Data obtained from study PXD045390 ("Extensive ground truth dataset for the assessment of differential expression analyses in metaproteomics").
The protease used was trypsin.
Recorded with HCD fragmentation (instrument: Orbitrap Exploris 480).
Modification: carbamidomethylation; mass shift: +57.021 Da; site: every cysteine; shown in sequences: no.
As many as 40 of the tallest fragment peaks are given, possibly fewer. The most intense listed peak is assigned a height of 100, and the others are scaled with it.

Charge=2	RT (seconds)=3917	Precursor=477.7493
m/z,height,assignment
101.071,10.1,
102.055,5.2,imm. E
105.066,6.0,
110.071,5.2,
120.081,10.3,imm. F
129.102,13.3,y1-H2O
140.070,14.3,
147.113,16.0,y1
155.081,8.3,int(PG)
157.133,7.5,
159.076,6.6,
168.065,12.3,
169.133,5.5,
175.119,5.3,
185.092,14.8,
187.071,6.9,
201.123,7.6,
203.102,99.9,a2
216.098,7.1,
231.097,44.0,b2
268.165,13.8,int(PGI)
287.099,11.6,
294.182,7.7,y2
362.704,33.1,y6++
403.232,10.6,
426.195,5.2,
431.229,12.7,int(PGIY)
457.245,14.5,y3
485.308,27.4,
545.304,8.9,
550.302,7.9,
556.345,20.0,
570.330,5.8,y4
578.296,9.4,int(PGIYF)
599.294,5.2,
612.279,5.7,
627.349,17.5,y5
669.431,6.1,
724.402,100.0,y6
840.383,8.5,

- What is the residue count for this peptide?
  The peptide has 8 residues.

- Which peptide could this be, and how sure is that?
  TEPGIYFK
Match confidence: 0.99

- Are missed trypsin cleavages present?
  None present.

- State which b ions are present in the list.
  b2.

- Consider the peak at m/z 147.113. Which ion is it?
  Peak at m/z 147.113, assigned y1: the last residue (K), charge 1+.

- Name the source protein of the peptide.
  Protein HflC (hflC, Q1ME85, Rhizobium johnstonii), residues 46 to 53 (shared; other genes: 13).